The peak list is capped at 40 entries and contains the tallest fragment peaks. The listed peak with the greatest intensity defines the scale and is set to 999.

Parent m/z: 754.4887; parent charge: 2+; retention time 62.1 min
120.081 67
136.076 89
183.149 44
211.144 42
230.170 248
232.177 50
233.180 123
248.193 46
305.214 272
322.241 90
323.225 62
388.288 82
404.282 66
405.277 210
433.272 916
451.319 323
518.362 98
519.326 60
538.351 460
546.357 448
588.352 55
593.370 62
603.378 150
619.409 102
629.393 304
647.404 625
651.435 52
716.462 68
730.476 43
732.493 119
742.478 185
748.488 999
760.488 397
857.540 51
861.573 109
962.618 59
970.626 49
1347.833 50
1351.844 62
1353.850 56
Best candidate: (+304.21)-QLTLPISK(+304.21) 0.99
Modified residues: a TMTpro tag on the N-terminus and a TMTpro tag on K8 | Formula: C57[13C]14H124N12[15N]4O18 | Calculated monoisotopic mass: 1506.9631 Da | Mass error: -0.1 ppm | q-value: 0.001 | Species: Rattus norvegicus | Precursor neutral mass: 1506.963 Da | Order not shown by the fragments: none
Assigned peaks: 183.149 (internal LP-CO), 211.144 (internal LP), 305.214 (intact tag), 405.277 (a1), 433.272 (b1), 451.319 (y1), 518.362 (a2), 538.351 (y2), 546.357 (b2), 619.409 (a3), 629.393 (b3-H2O), 647.404 (b3), 651.435 (y3), 730.476 (y4-H2O), 732.493 (a4), 742.478 (b4-H2O), 748.488 (y4), 760.488 (b4), 857.540 (b5), 861.573 (y5), 962.618 (y6), 970.626 (b6)

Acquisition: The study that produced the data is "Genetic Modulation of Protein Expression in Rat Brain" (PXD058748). The sample was taken from Rattus norvegicus. Sample details: material: whole brain. Digest: trypsin. Measured on Orbitrap Fusion (HCD).